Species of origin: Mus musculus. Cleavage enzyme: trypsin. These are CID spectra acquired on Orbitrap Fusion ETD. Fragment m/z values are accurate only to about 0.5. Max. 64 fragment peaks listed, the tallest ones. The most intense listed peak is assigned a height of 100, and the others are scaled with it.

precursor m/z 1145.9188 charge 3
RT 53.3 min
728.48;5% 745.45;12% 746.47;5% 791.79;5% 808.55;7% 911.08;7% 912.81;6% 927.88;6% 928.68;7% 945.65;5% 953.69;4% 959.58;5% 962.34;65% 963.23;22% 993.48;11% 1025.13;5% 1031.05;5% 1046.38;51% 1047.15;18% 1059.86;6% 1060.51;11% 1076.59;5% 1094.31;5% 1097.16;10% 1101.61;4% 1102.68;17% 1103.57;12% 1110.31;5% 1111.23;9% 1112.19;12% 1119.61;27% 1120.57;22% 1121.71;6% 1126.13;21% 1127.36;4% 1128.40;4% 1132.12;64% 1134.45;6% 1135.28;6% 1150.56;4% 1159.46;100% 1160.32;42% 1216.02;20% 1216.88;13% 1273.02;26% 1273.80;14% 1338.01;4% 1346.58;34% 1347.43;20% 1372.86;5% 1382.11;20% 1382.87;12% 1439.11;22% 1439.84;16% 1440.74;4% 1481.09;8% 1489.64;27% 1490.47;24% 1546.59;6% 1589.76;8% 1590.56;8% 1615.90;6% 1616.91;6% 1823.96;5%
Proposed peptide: (carb)-SQSLTNAFNLPEPAPPRPSLSQDEVKAETIR
Assignment confidence: 0.25
Lower-ranked matches: something unlisted (confidence 0.75)
Neutral mass: 3434.735 Da
Labelled peaks:
y21^2	1159.46
y17^2	962.34
y19^2	1046.38
y24^2	1346.58
y27^2	1489.64
b10	1119.61
y23^2	1273.02
b10 iso1	1120.57
y26^2	1439.11
y22^2	1216.02
y25^2	1382.11
b10-NH3 or y30^3	1102.68
b7	745.45
y27^3	993.48
y9	1060.51
y8-NH3	928.68
y8	945.65
y25-H2O^2	1372.86
b7 iso1	746.47
b7-NH3	728.48